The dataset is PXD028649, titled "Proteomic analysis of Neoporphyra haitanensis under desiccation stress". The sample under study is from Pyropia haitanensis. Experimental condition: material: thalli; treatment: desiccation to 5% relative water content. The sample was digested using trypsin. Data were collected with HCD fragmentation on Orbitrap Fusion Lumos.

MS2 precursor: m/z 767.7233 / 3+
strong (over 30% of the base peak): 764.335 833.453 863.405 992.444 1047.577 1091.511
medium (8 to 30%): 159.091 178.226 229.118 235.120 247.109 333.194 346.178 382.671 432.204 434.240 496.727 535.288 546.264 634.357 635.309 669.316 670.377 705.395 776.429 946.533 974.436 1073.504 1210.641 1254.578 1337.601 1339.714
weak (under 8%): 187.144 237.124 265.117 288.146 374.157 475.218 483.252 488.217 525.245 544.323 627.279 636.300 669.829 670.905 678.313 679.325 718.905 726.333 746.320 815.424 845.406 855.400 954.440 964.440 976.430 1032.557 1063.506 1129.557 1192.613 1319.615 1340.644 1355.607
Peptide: HPASNQEVEVYTLGAAVTTWK - very high
Monoisotopic mass: 2300.1437 Da | Precursor error: +1.9 ppm | Explained intensity: 81% | Bonds covered: 14 of 20 | Measured neutral mass: 2300.148 Da
Assignments: {"W immonium": 159.091, "internal EV": 229.118, "b2": 235.120, "internal YT-CO": 237.124, "internal YT-H2O": 247.109, "internal YT": 265.117, "b3-H2O": 288.146, "y2": 333.194, "b7-NH3++": 374.157, "b7++": 382.671, "b8++": 432.204, "y3": 434.240, "b9-NH3++": 488.217, "b9++": 496.727, "y4": 535.288, "b10++": 546.264, "y5": 634.357, "b12-H2O++": 669.316, "b12++": 678.313, "y6": 705.395, "b13-NH3++": 726.333, "b7-H2O": 746.320, "b7": 764.335, "y7": 776.429, "y8": 833.453, "b8": 863.405, "y9": 946.533, "b9-H2O": 974.436, "b9": 992.444, "y10": 1047.577, "b10-H2O": 1073.504, "b10": 1091.511, "y11": 1210.641, "b11": 1254.578, "b12-H2O": 1337.601, "b12": 1355.607}